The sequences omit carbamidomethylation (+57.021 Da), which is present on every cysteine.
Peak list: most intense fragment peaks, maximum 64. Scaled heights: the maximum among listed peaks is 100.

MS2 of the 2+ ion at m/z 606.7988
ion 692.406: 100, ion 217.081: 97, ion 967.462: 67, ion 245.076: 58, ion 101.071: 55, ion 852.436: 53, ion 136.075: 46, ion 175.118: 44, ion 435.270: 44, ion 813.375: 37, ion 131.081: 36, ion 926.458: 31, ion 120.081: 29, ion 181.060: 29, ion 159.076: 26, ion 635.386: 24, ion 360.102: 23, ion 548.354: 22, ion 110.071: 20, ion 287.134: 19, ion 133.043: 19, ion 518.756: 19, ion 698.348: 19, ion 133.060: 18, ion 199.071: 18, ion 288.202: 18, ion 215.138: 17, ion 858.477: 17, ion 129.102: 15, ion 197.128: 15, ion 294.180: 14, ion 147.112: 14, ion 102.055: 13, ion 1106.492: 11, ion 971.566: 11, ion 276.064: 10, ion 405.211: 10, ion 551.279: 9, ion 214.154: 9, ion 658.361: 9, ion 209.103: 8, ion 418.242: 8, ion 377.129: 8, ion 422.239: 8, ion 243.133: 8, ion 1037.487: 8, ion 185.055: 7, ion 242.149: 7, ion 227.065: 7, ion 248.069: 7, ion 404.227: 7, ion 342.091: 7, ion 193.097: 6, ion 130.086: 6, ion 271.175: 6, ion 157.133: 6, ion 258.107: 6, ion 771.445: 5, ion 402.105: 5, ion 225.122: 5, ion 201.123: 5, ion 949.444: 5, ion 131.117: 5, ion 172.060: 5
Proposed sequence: SAQIDFEQFK
ID confidence: confident
Modifications: none
Formula: C55H81N13O18
Theoretical neutral mass: 1211.5823 Da
Matched intensity: 29%
Cleavages seen: 8 of 9
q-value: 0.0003
Source protein: Phosphoinositide phospholipase C (LOC116296605, A0A6P8HYY3)
Location: 213-222
Peak identities:
ion 692.406: 100 [none], ion 217.081: 97 [none], ion 967.462: 67 [none], ion 245.076: 58 [none], ion 101.071: 55 [imm Q], ion 852.436: 53 [none], ion 136.075: 46 [none], ion 175.118: 44 [none], ion 435.270: 44 [none], ion 813.375: 37 [y(6)], ion 131.081: 36 [a(2)], ion 926.458: 31 [y(7)], ion 120.081: 29 [imm F], ion 181.060: 29 [none], ion 159.076: 26 [b(2)], ion 635.386: 24 [none], ion 360.102: 23 [none], ion 548.354: 22 [none], ion 110.071: 20 [none], ion 287.134: 19 [b(3)], ion 133.043: 19 [none], ion 518.756: 19 [y(8)-H2O(2+)], ion 698.348: 19 [y(5)], ion 133.060: 18 [none], ion 199.071: 18 [none], ion 288.202: 18 [none], ion 215.138: 17 [none], ion 858.477: 17 [none], ion 129.102: 15 [y(1)-H2O], ion 197.128: 15 [none], ion 294.180: 14 [y(2)], ion 147.112: 14 [y(1)], ion 102.055: 13 [imm E], ion 1106.492: 11 [none], ion 971.566: 11 [none], ion 276.064: 10 [none], ion 405.211: 10 [y(3)-NH3], ion 551.279: 9 [y(4)], ion 214.154: 9 [none], ion 658.361: 9 [none], ion 209.103: 8 [none], ion 418.242: 8 [none], ion 377.129: 8 [none], ion 422.239: 8 [y(3)], ion 243.133: 8 [none], ion 1037.487: 8 [y(8)-NH3], ion 185.055: 7 [none], ion 242.149: 7 [none], ion 227.065: 7 [none], ion 248.069: 7 [none], ion 404.227: 7 [y(3)-H2O], ion 342.091: 7 [none], ion 193.097: 6 [none], ion 130.086: 6 [y(1)-NH3], ion 271.175: 6 [none], ion 157.133: 6 [none], ion 258.107: 6 [none], ion 771.445: 5 [none], ion 402.105: 5 [none], ion 225.122: 5 [none], ion 201.123: 5 [none], ion 949.444: 5 [none], ion 131.117: 5 [none], ion 172.060: 5 [none]
Probably mixed in: EILSLQNQLR [z=2] - 175.118 = y(1), 243.133 = b(2), 288.202 = y(2), 658.361 = y(5), 771.445 = y(6), 858.477 = y(7), 971.566 = y(8)

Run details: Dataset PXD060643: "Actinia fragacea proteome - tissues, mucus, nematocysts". organism=Actinia fragacea. Digestion enzyme: trypsin. The experiment used Q Exactive HF as its mass spectrometer.